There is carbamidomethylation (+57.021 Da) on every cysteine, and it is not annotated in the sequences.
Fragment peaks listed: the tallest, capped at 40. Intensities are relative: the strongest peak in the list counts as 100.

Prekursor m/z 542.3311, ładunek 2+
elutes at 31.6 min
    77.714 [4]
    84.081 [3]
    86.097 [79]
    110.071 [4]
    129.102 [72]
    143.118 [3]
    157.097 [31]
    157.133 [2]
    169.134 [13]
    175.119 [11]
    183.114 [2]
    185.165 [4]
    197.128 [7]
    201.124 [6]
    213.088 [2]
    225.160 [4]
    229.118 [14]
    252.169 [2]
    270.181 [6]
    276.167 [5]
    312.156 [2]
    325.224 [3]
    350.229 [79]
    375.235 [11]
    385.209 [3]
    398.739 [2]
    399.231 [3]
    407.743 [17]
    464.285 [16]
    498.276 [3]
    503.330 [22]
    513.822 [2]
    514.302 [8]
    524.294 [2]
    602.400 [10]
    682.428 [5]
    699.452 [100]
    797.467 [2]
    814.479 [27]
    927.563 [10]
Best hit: GVIDPVKVTR [near certain, 99%]
PTMs: none
Formula: C48H86N14O14
Precursor mass error: +2.6 ppm
Matched intensity: 94%
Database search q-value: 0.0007
Source protein: Chaperonin GroEL (groL, A0ABY6IDB0)
Precursor neutral mass: 1082.648 Da
Labelled peaks: 84.08 immonium K-NH3, 86.10 immonium L/I, 129.10 a2, 157.10 b2, 169.13 int PV-CO, 175.12 y1, 183.11 int VT-H2O, 197.13 int PV, 201.12 int VT, 213.09 int DP, 229.12 int ID, 252.17 b3-H2O, 270.18 b3, 276.17 y2, 312.16 int DPV, 325.22 int PVK, 350.23 y6++, 375.24 y3, 385.21 b4, 398.74 y7-H2O++, 399.23 y7-NH3++, 407.74 y7++, 464.29 y8++, 503.33 y4, 513.82 y9++, 602.40 y5, 682.43 y6-NH3, 699.45 y6, 814.48 y7, 927.56 y8

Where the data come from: The analysed material came from Streptomyces peucetius subsp. caesius. Peptides were produced with trypsin as the protease. Note that the data were acquired on Q Exactive HF with HCD fragmentation.